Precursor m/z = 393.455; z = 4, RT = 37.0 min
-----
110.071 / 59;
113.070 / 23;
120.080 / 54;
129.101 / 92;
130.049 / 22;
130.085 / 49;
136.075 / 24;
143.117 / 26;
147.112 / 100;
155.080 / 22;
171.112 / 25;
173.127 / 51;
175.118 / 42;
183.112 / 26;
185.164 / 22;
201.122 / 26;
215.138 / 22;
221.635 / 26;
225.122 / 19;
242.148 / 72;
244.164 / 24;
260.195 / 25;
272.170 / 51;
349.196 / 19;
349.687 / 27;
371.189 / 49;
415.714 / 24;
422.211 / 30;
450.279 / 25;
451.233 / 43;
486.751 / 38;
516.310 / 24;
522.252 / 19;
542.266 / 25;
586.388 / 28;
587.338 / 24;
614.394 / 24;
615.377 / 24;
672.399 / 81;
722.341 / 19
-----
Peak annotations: {"147.112": "y1 +K", "450.279": "y3 +FR", "587.338": "y4 +H", "415.714": "y6 2+ +DQ", "451.233": "y7 2+ +A", "486.751": "y8 2+ +A", "242.148": "b2 +LQ", "371.189": "b3 +E", "129.101": "y1-H2O", "130.085": "y1-NH3", "349.687": "y5-NH3 2+", "542.266": "y9-H2O 2+", "225.122": "b2-NH3", "110.071": "H immonium", "120.080": "F immonium"}
Assignment: LQEVEAADQHFRK, 0.99
Formula: C68H107N21O22 | Monoisotopic mass: 1569.7900 Da | Bonds covered: 8 of 12 | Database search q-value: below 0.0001 | Protein match: Sorting nexin-1 (SNX1, A0A671VPE9) | Organism: Sparus aurata | Neutral mass: 1569.791 Da | Stretches of unproven order: L1-Q2, V4-E5, D8-Q9, F11-R12

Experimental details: Material from Sparus aurata was analysed. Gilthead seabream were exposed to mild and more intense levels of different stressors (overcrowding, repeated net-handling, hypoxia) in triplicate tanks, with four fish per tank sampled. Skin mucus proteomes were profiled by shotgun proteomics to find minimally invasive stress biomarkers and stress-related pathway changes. Experimental condition: material: skin mucus; treatment: repeated net-handling. Peptides were generated by digestion with trypsin. The data come from Q Exactive.